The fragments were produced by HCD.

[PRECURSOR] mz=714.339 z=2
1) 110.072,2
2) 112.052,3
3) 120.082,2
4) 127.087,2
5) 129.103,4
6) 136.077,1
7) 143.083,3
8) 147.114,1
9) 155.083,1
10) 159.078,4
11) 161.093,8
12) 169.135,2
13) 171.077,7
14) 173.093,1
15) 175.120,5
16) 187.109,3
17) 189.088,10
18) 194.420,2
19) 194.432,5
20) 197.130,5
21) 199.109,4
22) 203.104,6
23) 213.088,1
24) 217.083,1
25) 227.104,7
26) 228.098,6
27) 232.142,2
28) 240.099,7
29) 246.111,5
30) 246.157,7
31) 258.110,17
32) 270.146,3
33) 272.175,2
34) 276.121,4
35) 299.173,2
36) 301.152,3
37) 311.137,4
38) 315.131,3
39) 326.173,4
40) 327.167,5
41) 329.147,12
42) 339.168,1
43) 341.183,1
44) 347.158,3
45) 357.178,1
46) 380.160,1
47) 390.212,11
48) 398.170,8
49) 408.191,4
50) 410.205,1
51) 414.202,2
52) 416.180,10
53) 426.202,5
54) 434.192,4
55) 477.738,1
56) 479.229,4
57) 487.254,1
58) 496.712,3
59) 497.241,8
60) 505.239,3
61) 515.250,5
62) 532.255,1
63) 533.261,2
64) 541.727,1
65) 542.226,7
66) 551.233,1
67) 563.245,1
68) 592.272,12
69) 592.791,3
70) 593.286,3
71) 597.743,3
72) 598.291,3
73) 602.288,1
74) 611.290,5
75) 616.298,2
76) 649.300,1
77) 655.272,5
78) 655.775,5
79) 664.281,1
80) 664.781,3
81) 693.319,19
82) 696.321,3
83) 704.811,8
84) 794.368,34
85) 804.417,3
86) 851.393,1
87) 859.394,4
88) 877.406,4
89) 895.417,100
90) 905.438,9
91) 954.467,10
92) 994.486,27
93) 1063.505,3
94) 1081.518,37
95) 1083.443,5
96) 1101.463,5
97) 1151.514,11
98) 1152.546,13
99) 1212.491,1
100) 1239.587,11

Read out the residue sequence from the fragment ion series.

With a charge of 2+, the precursor at m/z 714.339 amounts to 1426.663 Da as a neutral molecule.

From the C-terminus, the y series, with water plus one proton (19.018) as its origin:
y1 175.120: +156.102 = R
y2 232.142: +57.022 = G
y4 390.212: +158.070 = a mass that would fit A + S, or G + T
y5 505.239: +115.027 = tentatively D
y6 592.272: +87.033 = S
y7 693.319: +101.047 = T
y8 794.368: +101.049 = T
y9 895.417: +101.049 = T
y10 994.486: +99.069 = V
y11 1081.518: +87.032 = S
y12 1152.546: +71.028 = A
y13 1239.587: +87.041 = S
What is left from the last y ion to MH+: 188.08 = a mass that would fit S + T

b series (read from the N-terminus; start 1.007, a proton):
b2 189.088: +188.081 = a mass that would fit G + M, or S + T
b3 276.121: +87.033 = S
b4 347.158: +71.037 = A
b5 434.192: +87.034 = S
b6 533.261: +99.069 = V

So far the sequence reads {188.081}SASVTTTS{115.027}{158.070}GR, with masses in place of the unread parts.

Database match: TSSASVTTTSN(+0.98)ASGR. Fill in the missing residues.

188.081: TS, 188.080 by calculation
115.027: N(+0.98), 115.027 by calculation
158.070: AS, 158.069 by calculation
The whole peptide comes to 1426.654 Da, against 1426.663 measured.

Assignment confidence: confident
Identified fragments: y(1) 175.12 | y(2) 232.14 | y(4) 390.21 | y(5) 505.24 | y(6) 592.27 | y(7) 693.32 | y(8) 794.37 | y(9) 895.42 | y(10) 994.49 | y(11) 1081.52 | y(12) 1152.55 | y(13) 1239.59 | b(2) 189.09 | b(3) 276.12 | b(4) 347.16 | b(5) 434.19 | b(6) 533.26 | y(9)-H2O 877.41 | y(11)-H2O 1063.51 | y(11)-H2O++ 532.26 | y(13)-H2O++ 611.29 | b(2)-H2O 171.08 | b(3)-H2O 258.11 | b(4)-H2O 329.15 | b(5)-H2O 416.18 | b(6)-H2O 515.25 | b(7)-H2O 616.30 | a(2) 161.09 | SA internal 159.08 | SV internal 187.11 | TT internal 203.10 | SSA-H2O internal 228.10 | SSA internal 246.11